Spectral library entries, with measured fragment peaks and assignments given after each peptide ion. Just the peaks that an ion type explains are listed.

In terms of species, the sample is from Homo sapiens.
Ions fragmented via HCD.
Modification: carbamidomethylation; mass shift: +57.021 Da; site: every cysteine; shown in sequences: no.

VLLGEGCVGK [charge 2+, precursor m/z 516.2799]
1. 129.102 (30) "y1-H2O"
2. 130.086 (15) "y1-NH3"
3. 133.043 (12) "immonium C(cam)"
4. 147.112 (21) "y1"
5. 185.164 (100) "a2"
6. 204.133 (13) "y2"
7. 213.159 (46) "b2"
8. 244.092 (5) "internal-GEG"
9. 303.201 (9) "y3"
10. 458.237 (3) "y9-NH3++"
11. 463.233 (3) "y4"
12. 520.252 (14) "y5"
13. 649.291 (8) "y6"
14. 706.316 (44) "y7"
15. 819.400 (44) "y8"
16. 932.479 (6) "y9"
Assignment confidence: 0.99